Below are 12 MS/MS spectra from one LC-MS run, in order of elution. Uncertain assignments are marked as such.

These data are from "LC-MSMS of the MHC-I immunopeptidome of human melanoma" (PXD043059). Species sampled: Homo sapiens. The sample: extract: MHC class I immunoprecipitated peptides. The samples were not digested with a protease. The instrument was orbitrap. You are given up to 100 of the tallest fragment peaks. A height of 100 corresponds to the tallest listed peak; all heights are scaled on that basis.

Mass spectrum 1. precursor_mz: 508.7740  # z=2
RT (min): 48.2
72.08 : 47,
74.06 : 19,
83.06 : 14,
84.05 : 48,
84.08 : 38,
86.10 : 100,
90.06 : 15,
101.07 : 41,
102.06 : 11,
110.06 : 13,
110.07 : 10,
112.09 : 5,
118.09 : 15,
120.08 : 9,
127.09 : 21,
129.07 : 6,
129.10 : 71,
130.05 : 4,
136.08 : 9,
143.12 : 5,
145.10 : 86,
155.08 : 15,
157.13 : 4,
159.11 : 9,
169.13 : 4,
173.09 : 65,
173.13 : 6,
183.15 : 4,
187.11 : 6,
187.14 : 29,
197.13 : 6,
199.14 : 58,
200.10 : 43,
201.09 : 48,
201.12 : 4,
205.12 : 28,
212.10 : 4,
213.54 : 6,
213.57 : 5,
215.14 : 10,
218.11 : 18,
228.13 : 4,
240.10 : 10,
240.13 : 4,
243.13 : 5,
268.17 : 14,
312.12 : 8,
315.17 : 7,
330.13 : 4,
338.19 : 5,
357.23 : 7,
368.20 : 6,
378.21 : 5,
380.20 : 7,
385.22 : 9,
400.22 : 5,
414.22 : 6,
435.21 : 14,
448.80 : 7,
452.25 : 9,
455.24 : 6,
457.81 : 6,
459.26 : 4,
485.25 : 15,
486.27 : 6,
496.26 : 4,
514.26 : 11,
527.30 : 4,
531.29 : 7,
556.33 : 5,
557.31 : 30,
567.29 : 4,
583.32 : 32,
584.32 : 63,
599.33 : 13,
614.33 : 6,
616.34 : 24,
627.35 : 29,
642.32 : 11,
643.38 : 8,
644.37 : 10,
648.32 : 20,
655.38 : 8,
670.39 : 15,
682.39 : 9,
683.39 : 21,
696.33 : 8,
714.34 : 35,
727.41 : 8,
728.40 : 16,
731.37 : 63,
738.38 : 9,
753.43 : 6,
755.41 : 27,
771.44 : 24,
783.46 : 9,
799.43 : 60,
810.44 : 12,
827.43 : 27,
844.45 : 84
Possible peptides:
1) ATLDRLEQA (prob. 0.98)
Modified residues: none | Taxon: Homo sapiens
Peak annotations: imm(L/I) at 86.10, a2 at 145.10, y7 at 844.45, b2 at 173.09, y6 at 731.37, b7 at 799.43, imm(E-H2O) at 84.05, y2-NH3 at 201.09, y2-H2O at 200.10, imm(Q) at 101.07, y6-NH3 at 714.34, b5 at 557.31, y7-NH3 at 827.43, a7 at 771.44, y5 at 616.34, imm(T) at 74.06, y2 at 218.11, y1 at 90.06, b2-H2O at 155.08, b6 at 670.39, b3-H2O at 268.17, imm(E) at 102.06, int DRLE at 514.26, int LDR at 385.22, int TLDR at 486.27, b8-H2O^2 at 455.24, y7-NH3^2 at 414.22, imm(R-NH3) at 112.09, b7^2 at 400.22, int RLEQ at 527.30, y3-NH3 at 330.13

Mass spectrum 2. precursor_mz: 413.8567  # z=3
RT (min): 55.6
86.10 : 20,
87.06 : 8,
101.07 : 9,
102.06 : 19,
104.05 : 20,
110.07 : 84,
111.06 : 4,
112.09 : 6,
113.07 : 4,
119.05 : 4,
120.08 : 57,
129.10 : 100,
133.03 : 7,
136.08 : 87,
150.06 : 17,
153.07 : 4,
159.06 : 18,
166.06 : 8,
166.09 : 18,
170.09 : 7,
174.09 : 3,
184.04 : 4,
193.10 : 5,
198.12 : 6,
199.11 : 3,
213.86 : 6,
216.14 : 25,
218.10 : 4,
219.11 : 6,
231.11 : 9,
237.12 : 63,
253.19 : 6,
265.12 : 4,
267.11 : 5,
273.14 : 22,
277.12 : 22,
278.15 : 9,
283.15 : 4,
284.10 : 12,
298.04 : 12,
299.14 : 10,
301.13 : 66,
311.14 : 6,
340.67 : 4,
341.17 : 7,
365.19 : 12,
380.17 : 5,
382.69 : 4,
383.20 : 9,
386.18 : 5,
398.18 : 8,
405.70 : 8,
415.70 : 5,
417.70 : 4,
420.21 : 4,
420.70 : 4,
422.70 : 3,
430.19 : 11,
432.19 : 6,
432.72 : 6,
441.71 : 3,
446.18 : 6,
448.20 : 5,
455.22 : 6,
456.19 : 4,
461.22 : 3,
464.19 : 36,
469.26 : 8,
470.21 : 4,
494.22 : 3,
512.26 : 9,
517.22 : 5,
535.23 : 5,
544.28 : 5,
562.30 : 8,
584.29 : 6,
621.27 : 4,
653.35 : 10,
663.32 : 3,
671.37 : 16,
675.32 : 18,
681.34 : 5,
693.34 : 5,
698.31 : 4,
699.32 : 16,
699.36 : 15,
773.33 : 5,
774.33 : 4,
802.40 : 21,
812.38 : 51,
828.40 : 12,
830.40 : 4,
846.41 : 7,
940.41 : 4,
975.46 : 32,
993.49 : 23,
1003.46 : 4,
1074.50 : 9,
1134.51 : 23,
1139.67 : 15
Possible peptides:
1) TYYHYFSKM (prob. 0.99)
Modified residues: none
Peak annotations: imm(Y) at 136.08, imm(H) at 110.07, a2 at 237.12, imm(F) at 120.08, y6 at 812.38, int YYH at 464.19, imm(M) at 104.05, y5 at 675.32, y1 at 150.06, y3 at 365.19, y4 at 512.26, y2 at 278.15, y6-NH3^2 at 398.18, int HYF at 448.20, int HYFS at 535.23, b2 at 265.12, y3-H2O^2 at 174.09

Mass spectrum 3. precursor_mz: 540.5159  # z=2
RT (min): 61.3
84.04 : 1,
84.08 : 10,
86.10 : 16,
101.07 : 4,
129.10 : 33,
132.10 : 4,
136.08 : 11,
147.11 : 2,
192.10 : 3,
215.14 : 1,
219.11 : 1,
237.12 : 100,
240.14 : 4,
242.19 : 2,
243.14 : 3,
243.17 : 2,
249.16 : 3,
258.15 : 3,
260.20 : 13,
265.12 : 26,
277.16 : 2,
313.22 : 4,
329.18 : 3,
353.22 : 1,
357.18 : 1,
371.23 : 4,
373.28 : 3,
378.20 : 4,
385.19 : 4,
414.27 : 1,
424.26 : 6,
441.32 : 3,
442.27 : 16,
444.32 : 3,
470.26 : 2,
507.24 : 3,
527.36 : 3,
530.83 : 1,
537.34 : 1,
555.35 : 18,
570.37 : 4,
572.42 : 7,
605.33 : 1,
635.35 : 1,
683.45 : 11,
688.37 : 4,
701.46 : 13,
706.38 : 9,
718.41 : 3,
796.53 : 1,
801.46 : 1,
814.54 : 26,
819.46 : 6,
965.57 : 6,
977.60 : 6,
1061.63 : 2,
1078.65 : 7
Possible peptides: unidentified
Seems to contain ions of: TYLEKAIKI/2 at m/z 539.83, with y1 at 132.10, y2 at 260.20, b2 at 265.12, y3 at 373.28, b3 at 378.20, y4 at 444.32, b4 at 507.24, y5 at 572.42, y6 at 701.46, b6 at 706.38, y7 at 814.54, b7 at 819.46, y8 at 977.60

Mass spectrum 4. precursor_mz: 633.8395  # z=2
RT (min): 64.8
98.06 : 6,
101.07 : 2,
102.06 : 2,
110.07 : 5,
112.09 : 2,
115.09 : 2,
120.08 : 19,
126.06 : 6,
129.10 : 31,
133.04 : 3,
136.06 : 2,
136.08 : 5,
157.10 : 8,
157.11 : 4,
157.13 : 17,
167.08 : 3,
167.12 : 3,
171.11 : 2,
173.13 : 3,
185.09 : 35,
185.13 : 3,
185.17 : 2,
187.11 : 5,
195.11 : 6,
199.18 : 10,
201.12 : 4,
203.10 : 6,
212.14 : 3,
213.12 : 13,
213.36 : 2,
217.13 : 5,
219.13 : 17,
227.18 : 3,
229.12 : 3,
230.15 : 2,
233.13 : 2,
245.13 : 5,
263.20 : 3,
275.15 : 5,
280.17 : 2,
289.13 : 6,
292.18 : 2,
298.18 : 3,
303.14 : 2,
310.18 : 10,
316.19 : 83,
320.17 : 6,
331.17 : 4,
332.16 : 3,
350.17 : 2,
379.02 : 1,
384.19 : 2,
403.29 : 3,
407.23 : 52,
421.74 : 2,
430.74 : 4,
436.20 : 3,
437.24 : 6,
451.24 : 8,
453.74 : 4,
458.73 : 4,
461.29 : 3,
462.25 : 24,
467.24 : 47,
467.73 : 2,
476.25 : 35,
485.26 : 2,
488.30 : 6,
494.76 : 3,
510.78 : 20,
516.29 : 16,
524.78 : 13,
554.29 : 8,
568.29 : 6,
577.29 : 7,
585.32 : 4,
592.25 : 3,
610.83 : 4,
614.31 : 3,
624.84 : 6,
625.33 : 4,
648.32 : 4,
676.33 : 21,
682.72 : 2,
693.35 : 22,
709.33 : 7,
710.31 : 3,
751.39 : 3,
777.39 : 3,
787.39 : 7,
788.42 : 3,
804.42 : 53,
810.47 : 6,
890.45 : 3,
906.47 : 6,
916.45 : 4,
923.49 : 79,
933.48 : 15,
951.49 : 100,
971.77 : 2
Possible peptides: unidentified

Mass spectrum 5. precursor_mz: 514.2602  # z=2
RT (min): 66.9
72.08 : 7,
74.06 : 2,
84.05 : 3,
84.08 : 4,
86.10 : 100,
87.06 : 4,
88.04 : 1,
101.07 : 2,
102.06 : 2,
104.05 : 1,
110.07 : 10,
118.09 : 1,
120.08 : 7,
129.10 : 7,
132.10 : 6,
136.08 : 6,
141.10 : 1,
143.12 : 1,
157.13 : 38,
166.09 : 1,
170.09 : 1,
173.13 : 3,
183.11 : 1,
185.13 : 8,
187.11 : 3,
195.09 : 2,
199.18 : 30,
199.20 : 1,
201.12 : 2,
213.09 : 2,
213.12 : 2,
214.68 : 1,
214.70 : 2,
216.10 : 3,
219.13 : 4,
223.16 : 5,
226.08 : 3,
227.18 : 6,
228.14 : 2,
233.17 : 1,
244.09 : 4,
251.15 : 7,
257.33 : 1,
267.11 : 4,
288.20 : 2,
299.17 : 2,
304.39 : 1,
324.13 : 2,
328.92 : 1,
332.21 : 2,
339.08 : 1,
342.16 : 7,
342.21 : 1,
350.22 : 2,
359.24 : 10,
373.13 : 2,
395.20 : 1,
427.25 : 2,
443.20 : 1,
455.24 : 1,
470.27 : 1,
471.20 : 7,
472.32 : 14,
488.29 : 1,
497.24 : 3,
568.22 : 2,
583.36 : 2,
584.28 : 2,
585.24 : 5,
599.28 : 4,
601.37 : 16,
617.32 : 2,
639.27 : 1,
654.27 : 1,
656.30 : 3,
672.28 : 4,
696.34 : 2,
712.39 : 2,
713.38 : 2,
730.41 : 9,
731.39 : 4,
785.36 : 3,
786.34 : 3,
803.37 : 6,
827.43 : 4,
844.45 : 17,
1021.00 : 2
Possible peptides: not identified

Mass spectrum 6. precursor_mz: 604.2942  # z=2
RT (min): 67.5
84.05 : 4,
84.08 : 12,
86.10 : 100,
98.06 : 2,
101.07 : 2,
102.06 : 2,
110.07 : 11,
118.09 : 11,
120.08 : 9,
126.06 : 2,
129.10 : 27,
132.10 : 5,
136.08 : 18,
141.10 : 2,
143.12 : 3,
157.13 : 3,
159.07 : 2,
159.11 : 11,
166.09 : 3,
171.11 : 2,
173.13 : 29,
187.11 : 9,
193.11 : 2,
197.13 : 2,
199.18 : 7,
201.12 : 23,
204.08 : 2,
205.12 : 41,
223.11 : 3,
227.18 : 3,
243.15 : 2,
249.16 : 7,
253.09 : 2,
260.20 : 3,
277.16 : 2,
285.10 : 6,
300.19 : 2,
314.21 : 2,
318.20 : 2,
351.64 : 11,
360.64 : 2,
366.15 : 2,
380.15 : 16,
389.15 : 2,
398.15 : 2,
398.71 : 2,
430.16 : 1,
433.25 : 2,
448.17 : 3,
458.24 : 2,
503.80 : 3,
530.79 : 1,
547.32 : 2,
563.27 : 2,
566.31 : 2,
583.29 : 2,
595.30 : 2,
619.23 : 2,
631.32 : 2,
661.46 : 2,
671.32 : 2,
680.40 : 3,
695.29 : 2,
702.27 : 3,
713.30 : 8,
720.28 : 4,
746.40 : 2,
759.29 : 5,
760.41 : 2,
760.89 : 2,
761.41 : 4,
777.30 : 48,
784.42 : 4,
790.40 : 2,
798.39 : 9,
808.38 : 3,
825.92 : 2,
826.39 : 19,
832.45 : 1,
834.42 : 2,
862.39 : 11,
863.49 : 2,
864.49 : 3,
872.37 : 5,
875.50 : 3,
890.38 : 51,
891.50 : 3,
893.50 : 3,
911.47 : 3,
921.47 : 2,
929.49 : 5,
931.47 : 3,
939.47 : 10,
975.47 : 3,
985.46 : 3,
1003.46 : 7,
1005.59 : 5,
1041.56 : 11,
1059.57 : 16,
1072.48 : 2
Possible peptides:
1) HM(ox)YGGGTGLLSV (prob. 0.98)
Modified residues: oxidation on M2 | Taxon: Homo sapiens
Peak annotations: imm(L/I) at 86.10, b9 at 890.38, b8 at 777.30, y2 at 205.12, int LS-CO at 173.13, int LS at 201.12, b9-CH4SO at 826.39, imm(Y) at 136.08, b8-H2O^2 at 380.15, y1 at 118.09, b7-H2O^2 at 351.64, a9 at 862.39, imm(H) at 110.07, b10-CH4SO at 939.47, y2-H2O at 187.11, b8-CH4SO at 713.30, int LL-CO at 199.18, b10 at 1003.46, b2 at 285.10, b8-H2O at 759.29, b9-H2O at 872.37, b7 at 720.28, int GL-CO at 143.12, a10 at 975.47, b7-H2O at 702.27, b10-H2O at 985.46, b3 at 448.17, int LL at 227.18, b8^2 at 389.15, y3-H2O at 300.19, y3 at 318.20, b11-H2O at 1072.48, b6 at 619.23, y9 at 760.41, int LLS at 314.21, b7^2 at 360.64, int GL at 171.11, b3-H2O at 430.16

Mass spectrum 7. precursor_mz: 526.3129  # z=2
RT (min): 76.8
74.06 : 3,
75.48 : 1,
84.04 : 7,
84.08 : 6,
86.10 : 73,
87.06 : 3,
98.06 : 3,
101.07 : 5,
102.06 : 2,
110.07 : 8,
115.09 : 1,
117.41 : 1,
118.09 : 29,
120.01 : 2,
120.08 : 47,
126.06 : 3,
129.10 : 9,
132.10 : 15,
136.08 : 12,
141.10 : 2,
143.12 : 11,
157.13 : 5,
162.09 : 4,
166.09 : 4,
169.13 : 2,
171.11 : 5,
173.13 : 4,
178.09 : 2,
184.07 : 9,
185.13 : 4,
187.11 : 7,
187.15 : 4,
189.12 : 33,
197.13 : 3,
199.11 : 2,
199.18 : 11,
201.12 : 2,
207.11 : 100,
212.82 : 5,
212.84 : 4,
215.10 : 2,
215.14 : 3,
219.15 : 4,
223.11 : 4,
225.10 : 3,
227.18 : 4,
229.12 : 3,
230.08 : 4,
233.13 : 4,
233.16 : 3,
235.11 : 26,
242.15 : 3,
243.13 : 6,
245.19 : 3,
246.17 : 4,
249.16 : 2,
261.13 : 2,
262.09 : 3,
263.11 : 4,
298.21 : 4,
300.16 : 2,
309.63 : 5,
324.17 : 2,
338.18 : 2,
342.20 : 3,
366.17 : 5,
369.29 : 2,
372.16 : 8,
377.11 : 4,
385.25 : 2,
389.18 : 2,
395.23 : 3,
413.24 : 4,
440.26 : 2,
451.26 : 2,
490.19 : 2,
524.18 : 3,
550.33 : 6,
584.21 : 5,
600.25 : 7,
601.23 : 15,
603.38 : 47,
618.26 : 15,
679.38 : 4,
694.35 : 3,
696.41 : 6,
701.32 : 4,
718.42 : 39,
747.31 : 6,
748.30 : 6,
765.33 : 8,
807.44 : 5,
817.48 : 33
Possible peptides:
1) LLSHVEQLL (prob. 0.55)
Peak annotations: imm(L/I) at 86.10, y1 at 132.10, a2 at 199.18, imm(H) at 110.07, imm(E-H2O) at 84.04, b5 at 550.33, b7 at 807.44, imm(Q) at 101.07, b6 at 679.38, b2 at 227.18, y2 at 245.19, imm(E) at 102.06, b4 at 451.26

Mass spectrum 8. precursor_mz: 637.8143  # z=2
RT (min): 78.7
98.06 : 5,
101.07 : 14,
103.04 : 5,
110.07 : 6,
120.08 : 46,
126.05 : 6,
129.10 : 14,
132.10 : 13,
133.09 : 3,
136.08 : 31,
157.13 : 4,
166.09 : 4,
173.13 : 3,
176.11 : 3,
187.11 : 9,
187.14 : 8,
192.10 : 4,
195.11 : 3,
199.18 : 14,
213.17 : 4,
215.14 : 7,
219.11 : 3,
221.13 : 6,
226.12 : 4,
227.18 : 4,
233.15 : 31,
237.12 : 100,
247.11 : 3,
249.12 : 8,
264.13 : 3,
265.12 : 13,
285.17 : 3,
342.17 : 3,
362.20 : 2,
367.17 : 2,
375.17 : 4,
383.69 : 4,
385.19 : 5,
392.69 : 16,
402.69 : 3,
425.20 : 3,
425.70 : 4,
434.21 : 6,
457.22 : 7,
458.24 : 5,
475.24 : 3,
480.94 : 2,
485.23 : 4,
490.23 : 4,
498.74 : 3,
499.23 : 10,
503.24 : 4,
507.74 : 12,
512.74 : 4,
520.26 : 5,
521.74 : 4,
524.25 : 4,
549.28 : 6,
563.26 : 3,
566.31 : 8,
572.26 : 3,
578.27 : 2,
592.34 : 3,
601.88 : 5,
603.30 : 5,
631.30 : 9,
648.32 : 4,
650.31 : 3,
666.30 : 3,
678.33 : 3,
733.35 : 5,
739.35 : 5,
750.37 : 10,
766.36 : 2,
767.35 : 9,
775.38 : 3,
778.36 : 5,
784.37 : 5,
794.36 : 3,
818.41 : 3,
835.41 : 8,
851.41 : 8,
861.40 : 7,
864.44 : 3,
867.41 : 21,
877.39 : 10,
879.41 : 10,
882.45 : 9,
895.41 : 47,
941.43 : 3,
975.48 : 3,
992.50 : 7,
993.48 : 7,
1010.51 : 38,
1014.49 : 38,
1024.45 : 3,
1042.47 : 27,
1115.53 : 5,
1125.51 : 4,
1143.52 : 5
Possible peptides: unknown

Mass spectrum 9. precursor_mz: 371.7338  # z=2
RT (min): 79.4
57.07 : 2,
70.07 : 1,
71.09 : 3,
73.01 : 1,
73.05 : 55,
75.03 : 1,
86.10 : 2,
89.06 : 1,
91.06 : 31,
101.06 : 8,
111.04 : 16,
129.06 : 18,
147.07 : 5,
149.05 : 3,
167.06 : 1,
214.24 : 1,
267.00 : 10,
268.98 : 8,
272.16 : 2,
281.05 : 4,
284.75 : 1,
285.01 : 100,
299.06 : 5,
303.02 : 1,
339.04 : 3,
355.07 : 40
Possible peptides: unidentified

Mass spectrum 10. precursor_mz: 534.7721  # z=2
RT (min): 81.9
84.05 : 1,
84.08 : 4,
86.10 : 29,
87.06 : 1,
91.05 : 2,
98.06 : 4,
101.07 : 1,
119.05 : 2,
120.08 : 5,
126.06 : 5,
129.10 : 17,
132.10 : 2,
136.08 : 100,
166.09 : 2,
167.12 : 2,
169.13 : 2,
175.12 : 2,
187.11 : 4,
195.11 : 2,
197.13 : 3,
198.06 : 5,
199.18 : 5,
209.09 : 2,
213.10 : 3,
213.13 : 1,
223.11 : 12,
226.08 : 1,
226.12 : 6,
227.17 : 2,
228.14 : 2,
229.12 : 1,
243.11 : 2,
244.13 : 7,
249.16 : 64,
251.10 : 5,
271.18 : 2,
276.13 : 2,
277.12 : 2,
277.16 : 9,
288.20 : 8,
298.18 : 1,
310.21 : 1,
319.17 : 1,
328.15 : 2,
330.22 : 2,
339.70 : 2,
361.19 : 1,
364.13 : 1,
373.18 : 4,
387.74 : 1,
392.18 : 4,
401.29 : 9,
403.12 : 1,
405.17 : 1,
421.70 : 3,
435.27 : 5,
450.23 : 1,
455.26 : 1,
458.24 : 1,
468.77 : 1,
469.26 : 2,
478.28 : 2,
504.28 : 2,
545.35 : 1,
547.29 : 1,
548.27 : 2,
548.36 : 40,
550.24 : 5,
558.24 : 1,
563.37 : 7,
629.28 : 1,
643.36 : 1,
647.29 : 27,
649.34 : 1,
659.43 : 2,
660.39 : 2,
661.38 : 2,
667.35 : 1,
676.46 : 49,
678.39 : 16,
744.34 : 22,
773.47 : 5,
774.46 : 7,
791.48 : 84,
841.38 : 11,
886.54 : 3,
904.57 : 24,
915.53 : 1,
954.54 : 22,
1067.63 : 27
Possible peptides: unassigned

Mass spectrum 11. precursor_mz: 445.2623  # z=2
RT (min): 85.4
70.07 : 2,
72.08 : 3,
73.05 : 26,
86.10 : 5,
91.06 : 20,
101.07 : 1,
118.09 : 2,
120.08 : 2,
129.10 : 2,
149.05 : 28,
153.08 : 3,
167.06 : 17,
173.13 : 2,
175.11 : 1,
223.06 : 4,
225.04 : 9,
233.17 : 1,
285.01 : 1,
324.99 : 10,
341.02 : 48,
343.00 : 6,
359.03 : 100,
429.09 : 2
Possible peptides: unknown

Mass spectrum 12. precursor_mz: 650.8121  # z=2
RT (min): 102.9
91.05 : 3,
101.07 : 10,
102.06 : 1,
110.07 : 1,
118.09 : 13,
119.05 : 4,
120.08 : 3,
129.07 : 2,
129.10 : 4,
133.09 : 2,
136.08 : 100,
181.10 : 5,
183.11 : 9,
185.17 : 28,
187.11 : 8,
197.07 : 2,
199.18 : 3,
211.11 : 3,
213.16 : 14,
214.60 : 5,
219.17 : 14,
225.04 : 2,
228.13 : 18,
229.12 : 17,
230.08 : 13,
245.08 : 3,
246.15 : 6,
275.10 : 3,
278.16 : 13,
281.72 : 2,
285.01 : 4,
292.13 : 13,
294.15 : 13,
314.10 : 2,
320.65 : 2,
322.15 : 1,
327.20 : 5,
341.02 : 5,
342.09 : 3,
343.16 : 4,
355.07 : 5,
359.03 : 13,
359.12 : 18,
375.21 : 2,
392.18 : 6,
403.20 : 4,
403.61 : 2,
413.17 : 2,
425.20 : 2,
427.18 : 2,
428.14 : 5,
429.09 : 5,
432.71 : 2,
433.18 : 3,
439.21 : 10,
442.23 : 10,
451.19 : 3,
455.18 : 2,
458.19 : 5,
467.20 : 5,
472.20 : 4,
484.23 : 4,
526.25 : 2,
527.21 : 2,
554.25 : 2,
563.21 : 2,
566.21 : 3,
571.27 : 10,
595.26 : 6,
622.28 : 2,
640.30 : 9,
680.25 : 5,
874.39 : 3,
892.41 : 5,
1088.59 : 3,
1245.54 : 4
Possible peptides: unidentified